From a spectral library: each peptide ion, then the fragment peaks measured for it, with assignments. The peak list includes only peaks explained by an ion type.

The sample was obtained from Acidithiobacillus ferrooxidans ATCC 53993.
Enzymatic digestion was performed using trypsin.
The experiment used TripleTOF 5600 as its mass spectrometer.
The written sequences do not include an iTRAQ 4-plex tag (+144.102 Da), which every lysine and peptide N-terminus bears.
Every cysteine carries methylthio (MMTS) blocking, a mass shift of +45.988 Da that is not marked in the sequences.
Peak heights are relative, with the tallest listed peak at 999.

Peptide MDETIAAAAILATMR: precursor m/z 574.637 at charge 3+
145.108, 636 <tag ion>
158.094, 240 <y1-NH3>
175.117, 338 <y1>
289.132, 231 <y2-NH3>
391.173, 354 <b2>
478.247, 755 <y4>
492.230, 275 <a3>
520.219, 468 <b3>
591.320, 729 <y5>
603.253, 997 <b4-H2O>
621.270, 999 <b4>
716.338, 527 <b5-H2O>
734.350, 555 <b5>
775.446, 291 <y7>
805.377, 916 <b6>
846.475, 419 <y8>
876.442, 370 <b7>
917.516, 249 <y9>
947.456, 314 <b8>
Reliability: 0.99

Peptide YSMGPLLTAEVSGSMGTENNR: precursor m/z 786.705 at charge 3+
145.107, 79 <tag ion>
175.118, 55 <y1>
272.137, 53 <y2-NH3>
280.177, 53 <a1>
289.164, 62 <y2>
302.132, 80 <int(TAE)>
308.176, 91 <b1>
395.203, 99 <b2>
403.205, 71 <y3>
498.242, 155 <a3>
508.240, 77 <b3-H2O>
515.227, 59 <y4-NH3>
526.239, 195 <b3>
532.246, 54 <y4>
565.246, 50 <b4-H2O>
583.258, 988 <b4>
633.292, 114 <y5>
680.317, 189 <b5>
690.310, 356 <y6>
765.401, 341 <a6>
793.398, 999 <b6>
821.362, 135 <y7>
906.485, 288 <b7>
908.383, 160 <y8>
947.404, 88 <y9-H2O>
965.397, 367 <y9>
989.524, 205 <b8-H2O>
1007.528, 102 <b8>
1034.429, 164 <y10-H2O>
1052.439, 687 <y10>
1060.550, 132 <b9-H2O>
1078.573, 59 <b9>
1134.500, 59 <y11-NH3>
1151.499, 234 <y11>
1207.602, 127 <b10>
1262.519, 44 <y12-H2O>
1280.543, 131 <y12>
1351.589, 84 <y13>
1452.649, 45 <y14>
Reliability: 0.99